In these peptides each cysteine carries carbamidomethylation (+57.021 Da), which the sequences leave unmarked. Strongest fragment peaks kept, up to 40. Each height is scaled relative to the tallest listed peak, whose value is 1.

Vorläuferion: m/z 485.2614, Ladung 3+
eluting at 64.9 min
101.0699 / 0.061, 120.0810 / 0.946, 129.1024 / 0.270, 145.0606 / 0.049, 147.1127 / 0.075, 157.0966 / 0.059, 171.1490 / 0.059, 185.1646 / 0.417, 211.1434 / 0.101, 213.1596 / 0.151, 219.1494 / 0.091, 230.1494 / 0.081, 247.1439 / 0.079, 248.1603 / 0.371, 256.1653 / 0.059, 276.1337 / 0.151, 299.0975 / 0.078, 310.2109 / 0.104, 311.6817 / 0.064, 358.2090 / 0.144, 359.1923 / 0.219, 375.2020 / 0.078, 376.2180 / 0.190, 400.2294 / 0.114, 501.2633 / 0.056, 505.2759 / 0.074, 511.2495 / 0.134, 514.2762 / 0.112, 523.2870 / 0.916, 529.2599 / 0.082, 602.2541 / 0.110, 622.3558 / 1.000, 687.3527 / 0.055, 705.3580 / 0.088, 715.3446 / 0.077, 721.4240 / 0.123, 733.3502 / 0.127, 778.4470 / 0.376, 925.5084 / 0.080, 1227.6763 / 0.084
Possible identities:
1. IVGN(+0.98)GSFGVVFQTK, probability 95%
Formula: C67H104N16O20; Monoisotopic mass: 1452.7613 Da; Mass error: +0.7 ppm; Share of listed intensity explained: 89%; Organism: Sordaria macrospora; Neutral mass: 1452.762 Da; Order taken from the database: I1-V2, G3-S6
What each peak is: imm Q (101.0699); imm F (120.0810); y1-H2O (129.1024); internal GS (145.0606); y1 (147.1127); internal VG (157.0966); a2 (185.1646); b2 (213.1596); internal VF-CO (219.1494); y2-H2O (230.1494); internal VF (247.1439); y2 (248.1603); internal GVV (256.1653); internal FQ (276.1337); y5++ (311.6817); y3-H2O (358.2090); y3-NH3 (359.1923); internal VFQ (375.2020); y3 (376.2180); a6 (501.2633); y4-H2O (505.2759); b6-H2O (511.2495); y4 (523.2870); b6 (529.2599); y5 (622.3558); a8 (705.3580); b8-H2O (715.3446); y6 (721.4240); b8 (733.3502); y7 (778.4470); y8 (925.5084)

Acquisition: The sample originates from Sordaria macrospora. The sample: strain: R19027 (wild type); genotype: wild type; genome: PRJNA391581; material: mycelium; time: 7 days; medium: BMM liquid medium; method: trypsin digestion, pH 8. The protein sample was treated with trypsin for digestion.